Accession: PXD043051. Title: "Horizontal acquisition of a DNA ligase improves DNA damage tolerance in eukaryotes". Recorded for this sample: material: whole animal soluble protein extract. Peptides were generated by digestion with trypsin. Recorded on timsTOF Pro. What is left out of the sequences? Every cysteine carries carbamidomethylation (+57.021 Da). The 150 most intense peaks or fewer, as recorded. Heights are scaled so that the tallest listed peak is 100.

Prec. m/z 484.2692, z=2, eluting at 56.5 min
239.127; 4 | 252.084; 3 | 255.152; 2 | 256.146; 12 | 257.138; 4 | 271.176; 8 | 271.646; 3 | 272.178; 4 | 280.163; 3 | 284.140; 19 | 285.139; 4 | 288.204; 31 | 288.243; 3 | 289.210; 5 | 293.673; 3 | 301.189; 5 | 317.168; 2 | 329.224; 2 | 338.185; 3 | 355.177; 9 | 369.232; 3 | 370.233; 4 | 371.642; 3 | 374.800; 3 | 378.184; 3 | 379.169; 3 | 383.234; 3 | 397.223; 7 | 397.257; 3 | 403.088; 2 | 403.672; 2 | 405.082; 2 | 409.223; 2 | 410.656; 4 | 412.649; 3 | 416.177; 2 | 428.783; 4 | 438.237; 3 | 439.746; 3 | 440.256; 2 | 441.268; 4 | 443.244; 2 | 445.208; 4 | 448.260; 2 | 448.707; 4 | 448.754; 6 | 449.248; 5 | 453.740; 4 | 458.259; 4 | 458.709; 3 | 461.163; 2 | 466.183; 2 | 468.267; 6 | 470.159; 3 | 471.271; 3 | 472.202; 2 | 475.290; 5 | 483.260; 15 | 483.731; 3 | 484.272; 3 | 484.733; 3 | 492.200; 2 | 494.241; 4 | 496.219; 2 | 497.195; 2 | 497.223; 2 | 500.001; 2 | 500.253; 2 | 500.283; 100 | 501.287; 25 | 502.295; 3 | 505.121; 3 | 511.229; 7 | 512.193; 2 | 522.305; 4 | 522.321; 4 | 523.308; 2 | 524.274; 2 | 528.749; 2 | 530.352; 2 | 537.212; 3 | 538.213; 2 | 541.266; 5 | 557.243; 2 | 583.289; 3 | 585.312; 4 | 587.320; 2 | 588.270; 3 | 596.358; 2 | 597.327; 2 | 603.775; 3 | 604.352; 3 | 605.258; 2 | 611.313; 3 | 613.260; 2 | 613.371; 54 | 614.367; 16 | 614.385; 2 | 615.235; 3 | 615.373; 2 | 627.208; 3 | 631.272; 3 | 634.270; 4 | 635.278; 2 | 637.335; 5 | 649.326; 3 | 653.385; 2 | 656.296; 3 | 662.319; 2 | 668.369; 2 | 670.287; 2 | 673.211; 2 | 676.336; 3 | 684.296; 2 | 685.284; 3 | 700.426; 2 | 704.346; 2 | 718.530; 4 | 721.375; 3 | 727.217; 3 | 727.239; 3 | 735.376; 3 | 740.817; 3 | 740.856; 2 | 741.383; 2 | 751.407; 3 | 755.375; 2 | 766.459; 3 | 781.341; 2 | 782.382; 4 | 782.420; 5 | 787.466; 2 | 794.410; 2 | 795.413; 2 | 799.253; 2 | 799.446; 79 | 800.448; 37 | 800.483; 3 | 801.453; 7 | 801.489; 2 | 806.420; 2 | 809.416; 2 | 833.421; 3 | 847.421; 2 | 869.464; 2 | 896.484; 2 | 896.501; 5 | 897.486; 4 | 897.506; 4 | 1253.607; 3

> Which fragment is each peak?
288.204: y2, 500.283: y4, 613.371: y5, 799.446: y6, 896.501: y7, 448.754: y7(2+), 355.177: b3, 468.267: b4, 271.176: y2-NH3, 782.420: y6-NH3, 439.746: y7-H2O(2+), 484.272: p(2+), 256.146: int. PW-CO, 284.140: int. PW, 397.223: int. PWI, 289.210: y2+i, 501.287: y4+i, 502.295: y4+2i, 800.448: y6+i, 801.453: y6+2i, 897.506: y7+i

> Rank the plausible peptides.
APWIPDIR - 99%

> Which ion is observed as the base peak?
Assignment for m/z 500.283: y4, i.e. the last 4 residues (PDIR), charge 1+.

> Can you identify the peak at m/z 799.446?
m/z 799.446: y6, the last 6 residues (WIPDIR), charge 1+.